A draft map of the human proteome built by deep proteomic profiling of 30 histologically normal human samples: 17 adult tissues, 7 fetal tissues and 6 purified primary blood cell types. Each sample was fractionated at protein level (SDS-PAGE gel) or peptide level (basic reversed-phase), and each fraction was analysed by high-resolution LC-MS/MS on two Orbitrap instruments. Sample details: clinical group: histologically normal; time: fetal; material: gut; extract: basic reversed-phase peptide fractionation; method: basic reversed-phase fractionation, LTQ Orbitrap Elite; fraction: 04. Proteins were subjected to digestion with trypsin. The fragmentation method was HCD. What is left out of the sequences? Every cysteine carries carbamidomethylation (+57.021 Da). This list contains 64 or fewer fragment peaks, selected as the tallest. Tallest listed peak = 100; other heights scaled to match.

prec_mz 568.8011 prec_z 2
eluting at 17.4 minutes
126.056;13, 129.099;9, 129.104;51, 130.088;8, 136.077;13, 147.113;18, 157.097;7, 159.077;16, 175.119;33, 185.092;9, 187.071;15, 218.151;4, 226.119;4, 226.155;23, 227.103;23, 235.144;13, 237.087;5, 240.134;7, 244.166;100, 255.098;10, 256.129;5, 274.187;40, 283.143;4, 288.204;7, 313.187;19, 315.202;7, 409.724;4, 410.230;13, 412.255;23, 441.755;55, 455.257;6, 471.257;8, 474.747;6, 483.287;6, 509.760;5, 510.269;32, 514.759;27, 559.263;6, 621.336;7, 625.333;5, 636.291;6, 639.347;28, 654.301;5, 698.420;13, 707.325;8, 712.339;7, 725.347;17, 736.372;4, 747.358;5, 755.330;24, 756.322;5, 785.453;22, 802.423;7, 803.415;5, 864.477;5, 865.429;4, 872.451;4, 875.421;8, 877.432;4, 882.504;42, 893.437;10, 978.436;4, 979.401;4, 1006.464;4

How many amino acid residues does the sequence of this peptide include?
Length: 11 residues.

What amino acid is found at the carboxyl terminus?
K = lysine.

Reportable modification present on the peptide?
Yes. To report: acetylation on the N-terminus.

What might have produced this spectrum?
[Acetyl]-PDPSKSAPAPK [0.99]

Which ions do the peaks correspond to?
y2+: 244.166
y9++: 441.755
y1-H2O+: 129.104
y9+: 882.504
a2+: 227.103
y4+: 412.255
y2-H2O+: 226.155
y8+: 785.453
int(PSK): 313.187
y1+: 147.113
b7+: 725.347
int(SA): 159.077
y7+: 698.420
b9+: 893.437
b2+: 255.098
int(PS): 185.092
int(PSKSA): 471.257
b9-H2O+: 875.421
y1-NH3+: 130.088
int(PS-CO): 157.097
y3+: 315.202
int(APA): 240.134
y5+: 483.287
b2-H2O+: 237.087
int(SAP): 256.129

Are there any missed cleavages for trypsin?
missed=1; after K5.